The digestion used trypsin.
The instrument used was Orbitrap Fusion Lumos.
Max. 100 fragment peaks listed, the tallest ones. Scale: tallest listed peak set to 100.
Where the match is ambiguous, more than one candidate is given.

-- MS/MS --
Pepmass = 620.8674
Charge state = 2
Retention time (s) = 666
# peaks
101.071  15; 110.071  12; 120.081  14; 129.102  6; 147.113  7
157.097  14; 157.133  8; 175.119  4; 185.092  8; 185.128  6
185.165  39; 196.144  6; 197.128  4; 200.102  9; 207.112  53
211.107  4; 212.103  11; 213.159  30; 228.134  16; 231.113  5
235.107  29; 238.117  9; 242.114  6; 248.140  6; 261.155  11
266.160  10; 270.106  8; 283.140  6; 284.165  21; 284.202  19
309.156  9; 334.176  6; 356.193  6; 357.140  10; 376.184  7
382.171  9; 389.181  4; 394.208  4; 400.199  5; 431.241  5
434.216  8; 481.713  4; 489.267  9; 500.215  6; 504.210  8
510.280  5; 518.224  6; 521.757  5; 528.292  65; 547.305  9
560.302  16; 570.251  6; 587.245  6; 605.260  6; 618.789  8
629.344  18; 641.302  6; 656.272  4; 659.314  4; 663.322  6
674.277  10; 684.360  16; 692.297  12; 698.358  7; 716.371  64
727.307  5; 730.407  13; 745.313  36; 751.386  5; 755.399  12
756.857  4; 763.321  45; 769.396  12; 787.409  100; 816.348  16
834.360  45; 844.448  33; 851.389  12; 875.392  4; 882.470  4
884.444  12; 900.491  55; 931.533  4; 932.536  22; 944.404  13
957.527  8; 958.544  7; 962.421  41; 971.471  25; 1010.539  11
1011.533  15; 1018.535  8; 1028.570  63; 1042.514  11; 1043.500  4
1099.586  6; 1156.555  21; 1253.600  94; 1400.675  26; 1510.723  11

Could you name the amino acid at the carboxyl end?
K = lysine.

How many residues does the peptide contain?
Its length is 12 residues.

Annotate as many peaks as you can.
147.113 -> y1+, 261.155 -> y2+, 376.184 -> y3+, 489.267 -> y4+, 560.302 -> y5+, 730.407 -> y7+, 844.448 -> y8+, 957.527 -> y9+, 1028.570 -> y10+, 213.159 -> b2+, 129.102 -> y1-H2O+, 185.165 -> a2+

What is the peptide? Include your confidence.
#1 IVAINGIALDNK (99%)

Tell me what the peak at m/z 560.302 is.
m/z 560.302 corresponds to y5+, i.e. the last 5 residues (ALDNK), charge 1+.